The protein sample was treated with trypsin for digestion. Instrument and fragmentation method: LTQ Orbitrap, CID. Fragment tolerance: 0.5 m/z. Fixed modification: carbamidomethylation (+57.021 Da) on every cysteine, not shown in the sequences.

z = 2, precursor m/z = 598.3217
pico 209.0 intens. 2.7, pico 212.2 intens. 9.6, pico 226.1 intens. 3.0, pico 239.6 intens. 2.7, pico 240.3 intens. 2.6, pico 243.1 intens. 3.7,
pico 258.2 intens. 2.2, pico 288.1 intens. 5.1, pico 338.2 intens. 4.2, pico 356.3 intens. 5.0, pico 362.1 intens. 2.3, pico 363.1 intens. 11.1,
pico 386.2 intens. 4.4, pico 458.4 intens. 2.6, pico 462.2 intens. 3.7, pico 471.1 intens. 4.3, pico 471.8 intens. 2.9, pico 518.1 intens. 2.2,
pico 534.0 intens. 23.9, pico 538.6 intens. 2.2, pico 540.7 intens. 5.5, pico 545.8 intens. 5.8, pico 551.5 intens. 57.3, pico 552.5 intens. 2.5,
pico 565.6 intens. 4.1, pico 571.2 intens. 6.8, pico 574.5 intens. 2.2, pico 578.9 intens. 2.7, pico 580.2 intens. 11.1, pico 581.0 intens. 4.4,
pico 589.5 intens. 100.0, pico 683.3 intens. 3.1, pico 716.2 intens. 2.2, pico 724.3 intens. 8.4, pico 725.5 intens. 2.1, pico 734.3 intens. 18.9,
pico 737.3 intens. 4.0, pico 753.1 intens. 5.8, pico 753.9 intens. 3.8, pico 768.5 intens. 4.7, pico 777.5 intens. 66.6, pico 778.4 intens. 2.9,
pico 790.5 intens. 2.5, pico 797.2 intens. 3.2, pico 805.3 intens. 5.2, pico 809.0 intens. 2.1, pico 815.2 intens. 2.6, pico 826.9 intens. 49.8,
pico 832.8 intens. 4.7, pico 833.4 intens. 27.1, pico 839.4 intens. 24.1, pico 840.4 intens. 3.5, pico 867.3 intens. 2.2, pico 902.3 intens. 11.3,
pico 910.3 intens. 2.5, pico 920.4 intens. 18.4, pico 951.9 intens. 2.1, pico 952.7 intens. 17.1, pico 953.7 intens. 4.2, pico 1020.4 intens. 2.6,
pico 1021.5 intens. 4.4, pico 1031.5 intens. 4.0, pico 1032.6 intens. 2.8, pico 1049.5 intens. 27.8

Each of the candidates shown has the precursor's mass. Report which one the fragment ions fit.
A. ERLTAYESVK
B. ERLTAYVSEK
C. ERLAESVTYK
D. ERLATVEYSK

Which one? B, ERLTAYVSEK.

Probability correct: 98%
Annotated peaks: 363.1 y3, 462.2 y4, 534.0 y9^2, 571.2 b5, 589.5 precursor-18^2, 734.3 b6, 833.4 b7, 902.3 b8-18, 920.4 b8, 1021.5 a9, 1031.5 b9-18, 1032.6 b9-18 M+1, 1049.5 b9